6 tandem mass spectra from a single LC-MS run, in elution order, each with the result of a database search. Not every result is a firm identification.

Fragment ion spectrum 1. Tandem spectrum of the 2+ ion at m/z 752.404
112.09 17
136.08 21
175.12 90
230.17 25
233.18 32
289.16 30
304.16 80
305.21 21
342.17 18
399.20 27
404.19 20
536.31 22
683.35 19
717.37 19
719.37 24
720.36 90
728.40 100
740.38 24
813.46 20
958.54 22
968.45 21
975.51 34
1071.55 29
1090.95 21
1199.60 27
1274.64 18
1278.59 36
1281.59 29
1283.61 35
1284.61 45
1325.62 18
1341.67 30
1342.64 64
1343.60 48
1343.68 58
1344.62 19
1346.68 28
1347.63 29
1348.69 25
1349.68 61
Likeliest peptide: [TMTpro]-QVEN[Deamidated]AGAIGPSR
Reliability: toss-up, 55%
Annotated peaks:
ion	m/z
y8	728.40
y1	175.12
b7	975.51
y11	1071.55
y4-NH3	399.20
tag ion	305.21
y3-NH3	342.17
imm. R-NH3	112.09

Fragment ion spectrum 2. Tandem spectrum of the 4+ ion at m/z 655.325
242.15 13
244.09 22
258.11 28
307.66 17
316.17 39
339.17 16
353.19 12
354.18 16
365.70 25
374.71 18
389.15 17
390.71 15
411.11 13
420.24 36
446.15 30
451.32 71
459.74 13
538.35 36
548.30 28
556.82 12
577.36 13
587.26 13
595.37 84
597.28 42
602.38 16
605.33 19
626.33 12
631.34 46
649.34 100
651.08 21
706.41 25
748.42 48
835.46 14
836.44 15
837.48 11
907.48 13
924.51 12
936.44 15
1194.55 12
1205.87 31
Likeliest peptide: [TMTpro]-DQTVSDNELQEMSNQGSK[TMTpro]
Reliability: near certain, 99%
Bonds covered: 10 of 17
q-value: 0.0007
Source protein: Clusterin (CLU, P10909)
Organism: Homo sapiens
Peptide ends: one end was not made by the enzyme
Annotated peaks:
ion	m/z
b3	649.34
y3	595.37
y1	451.32
b4	748.42
b3-H2O	631.34
y2	538.35
b1	420.24
internal SDNE	446.15
internal QE	258.11
b2	548.30
y4-NH3	706.41
internal NE	244.09
precursor-NH3++++	651.08
internal QEM	389.15
b5	835.46
y6-NH3	907.48
y3-H2O	577.36
internal LQ	242.15
y6	924.51
y5	837.48

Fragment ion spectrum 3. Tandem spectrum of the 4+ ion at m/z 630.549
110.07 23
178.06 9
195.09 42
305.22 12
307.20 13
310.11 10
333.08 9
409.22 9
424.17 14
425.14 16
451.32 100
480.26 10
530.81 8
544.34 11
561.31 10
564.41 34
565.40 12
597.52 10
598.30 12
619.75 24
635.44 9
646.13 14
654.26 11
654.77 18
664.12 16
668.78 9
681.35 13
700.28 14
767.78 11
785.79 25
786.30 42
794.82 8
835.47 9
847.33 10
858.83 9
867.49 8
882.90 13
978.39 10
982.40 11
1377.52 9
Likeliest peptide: GHDDLGDHYLDC[Carbamidomethyl]GDLSNALK[TMTpro]
Reliability: very likely, 90%
Bonds covered: 9 of 19
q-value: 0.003
Source protein: COP9 signalosome complex subunit 1 (GPS1, Q13098)
Organism: Homo sapiens
Annotated peaks:
ion	m/z
y1	451.32
b2	195.09
b14++ 13C	786.30
b14++	785.79
b11++	619.75
imm. H	110.07
b4	425.14
b8++	424.17
b18++	978.39
b8	847.33
b3	310.11
internal DC[Carbamidomethyl]G	333.08
y3	635.44

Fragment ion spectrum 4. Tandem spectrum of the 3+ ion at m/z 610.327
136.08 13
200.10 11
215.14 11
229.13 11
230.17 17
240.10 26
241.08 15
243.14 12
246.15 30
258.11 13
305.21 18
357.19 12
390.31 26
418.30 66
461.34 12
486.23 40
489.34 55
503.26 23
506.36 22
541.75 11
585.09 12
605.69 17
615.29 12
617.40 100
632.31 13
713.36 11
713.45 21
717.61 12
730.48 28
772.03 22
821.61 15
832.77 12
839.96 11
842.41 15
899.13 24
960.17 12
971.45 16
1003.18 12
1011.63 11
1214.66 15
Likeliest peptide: [TMTpro]-IAQLE[Dehydrated]EQVEQEAR
Reliability: toss-up, 50%
Other contenders: [TMTpro]-IAQLEE[Dehydrated]QVEQEAR, long shot, 35%
Same sequence; the site is what is uncertain.
Source protein: Myosin-11 (MYH11, P35749)
Organism: Homo sapiens
Annotated peaks under the best match:
ion	m/z
b3	617.40
b1	418.30
b2	489.34
y4-NH3	486.23
y2	246.15
b4	730.48
a1	390.31
internal EQ-H2O	240.10
y4	503.26
b4-NH3	713.45
tag ion	305.21
y8-NH3	971.45
internal E[Dehydrated]E	241.08
y7-NH3	842.41
y5	632.31
internal EQ	258.11
y3-H2O	357.19
a2	461.34
y2-NH3	229.13
y6-H2O	713.36
internal AQ	200.10
y9-NH3++	541.75

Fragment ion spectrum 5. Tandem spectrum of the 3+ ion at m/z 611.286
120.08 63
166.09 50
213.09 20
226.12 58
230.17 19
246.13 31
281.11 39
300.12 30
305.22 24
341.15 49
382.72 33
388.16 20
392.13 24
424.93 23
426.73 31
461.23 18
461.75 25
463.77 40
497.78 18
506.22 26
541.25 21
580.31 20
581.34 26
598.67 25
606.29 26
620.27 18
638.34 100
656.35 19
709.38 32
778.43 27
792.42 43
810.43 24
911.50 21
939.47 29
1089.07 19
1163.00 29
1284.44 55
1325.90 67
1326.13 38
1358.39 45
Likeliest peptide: [TMTpro]-EFGATEC[Carbamidomethyl]INPQDF
Reliability: near certain, 99%
Bonds covered: 8 of 12
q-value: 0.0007
Source protein: Alcohol dehydrogenase class-3 (ADH5, P11766)
Organism: Homo sapiens
Peptide ends: one end was not made by the enzyme
Annotated peaks:
ion	m/z
b3	638.34
imm. F	120.08
y1	166.09
b5-H2O	792.42
y2	281.11
b4	709.38
b6	939.47
y4	506.22
b5	810.43
internal C[Carbamidomethyl]IN	388.16
y5	620.27

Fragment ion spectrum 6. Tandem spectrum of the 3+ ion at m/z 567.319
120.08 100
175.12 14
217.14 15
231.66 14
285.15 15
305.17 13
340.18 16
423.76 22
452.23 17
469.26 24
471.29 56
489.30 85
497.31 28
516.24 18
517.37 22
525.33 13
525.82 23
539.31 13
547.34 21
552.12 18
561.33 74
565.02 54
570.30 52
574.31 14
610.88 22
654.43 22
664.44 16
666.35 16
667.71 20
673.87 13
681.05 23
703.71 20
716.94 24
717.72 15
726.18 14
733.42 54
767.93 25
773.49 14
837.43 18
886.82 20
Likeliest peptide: [TMTpro]-PSPFIGNLTFFR
Reliability: likely, 80%
Annotated peaks:
ion	m/z
imm. F	120.08
b2	489.30
b2-H2O	471.29
b4	733.42
y4	570.30
y3	469.26
y7-NH3	837.43
y3-NH3	452.23
y5-NH3	666.35
internal IGN	285.15
y1	175.12

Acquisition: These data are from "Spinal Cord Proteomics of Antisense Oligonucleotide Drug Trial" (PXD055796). The specimen is from Homo sapiens. Conditions of this sample: run type: fraction series; material: spinal cord tissue; extract: high-pH reversed-phase peptide fraction; fraction: 43. Digestion was done with trypsin. Instrument used: Orbitrap Astral. Fragmentation used: HCD.